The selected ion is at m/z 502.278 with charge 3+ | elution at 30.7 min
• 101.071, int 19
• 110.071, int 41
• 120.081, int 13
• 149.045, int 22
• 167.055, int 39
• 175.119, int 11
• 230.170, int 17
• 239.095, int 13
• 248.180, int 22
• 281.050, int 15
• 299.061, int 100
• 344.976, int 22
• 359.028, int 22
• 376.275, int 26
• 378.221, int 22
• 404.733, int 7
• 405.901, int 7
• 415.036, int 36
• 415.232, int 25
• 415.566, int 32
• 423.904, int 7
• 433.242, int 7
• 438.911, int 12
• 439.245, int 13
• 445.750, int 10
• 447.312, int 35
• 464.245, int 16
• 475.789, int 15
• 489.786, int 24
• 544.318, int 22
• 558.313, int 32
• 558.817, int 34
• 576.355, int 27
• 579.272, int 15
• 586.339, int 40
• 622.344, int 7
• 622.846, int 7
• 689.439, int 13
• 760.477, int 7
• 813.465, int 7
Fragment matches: 175.12 is y1 | 464.25 is y4 | 579.27 is y5 | 586.34 is b4 | 813.47 is b6 | 230.17 is cleaved tag
Top hit: [+229.1629]-VAADINLDTSTR (90%)
Mods: a TMT 6/10/11-plex tag on the N-terminus; Formula: C60[13C]4H110N17[15N]O23; Monoisotopic mass: 1503.8096 Da; Backbone bonds with an ion: 5 of 11; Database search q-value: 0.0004; Measured neutral mass: 1503.812 Da

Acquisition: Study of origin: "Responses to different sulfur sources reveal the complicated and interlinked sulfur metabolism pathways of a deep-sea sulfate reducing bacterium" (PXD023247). Sampled organism(s): Oceanidesulfovibrio marinus. Sample details: run type: fraction series; strain: CS1; material: cells. Proteolysis: trypsin. Instrument used: Q Exactive Plus. Fragmentation used: HCD.